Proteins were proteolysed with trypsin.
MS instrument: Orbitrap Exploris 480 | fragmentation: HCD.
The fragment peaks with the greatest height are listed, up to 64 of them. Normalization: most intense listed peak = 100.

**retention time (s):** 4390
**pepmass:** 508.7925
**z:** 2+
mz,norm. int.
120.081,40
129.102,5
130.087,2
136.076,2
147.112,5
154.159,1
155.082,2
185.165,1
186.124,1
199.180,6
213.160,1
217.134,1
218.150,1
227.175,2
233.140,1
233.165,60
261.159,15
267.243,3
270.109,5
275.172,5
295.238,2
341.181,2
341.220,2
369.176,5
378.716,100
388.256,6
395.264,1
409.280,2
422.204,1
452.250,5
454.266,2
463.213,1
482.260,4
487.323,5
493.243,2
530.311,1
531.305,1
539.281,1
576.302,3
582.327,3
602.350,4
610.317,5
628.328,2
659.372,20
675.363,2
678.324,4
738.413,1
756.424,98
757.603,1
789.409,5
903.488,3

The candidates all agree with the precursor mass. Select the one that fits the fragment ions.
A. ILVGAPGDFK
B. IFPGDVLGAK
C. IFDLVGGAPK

Best fit: B
The number of matched b and y ions is 4 for A, 12 for B and 6 for C.

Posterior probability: 0.99
Fragment matches: 147.112 [y1], 218.150 [y2], 275.172 [y3], 388.256 [y4], 487.323 [y5], 602.350 [y6], 659.372 [y7], 756.424 [y8], 378.716 [y8^2], 903.488 [y9], 452.250 [y9^2], 261.159 [b2], 129.102 [y1-H2O], 130.087 [y1-NH3], 738.413 [y8-H2O], 233.165 [a2], 155.082 [int PG], 185.165 [int VL-CO], 213.160 [int VL], 270.109 [int PGD], 369.176 [int PGDV], 482.260 [int PGDVL], 539.281 [int PGDVLG], 120.081 [immonium F]
Apparently also in the isolation window: IINVLGSDGK, 2+, precursor 508.29. Ions: 227.175 [b2], 341.220 [b3], 463.213 [y5], 576.302 [y6], 675.363 [y7], 789.409 [y8]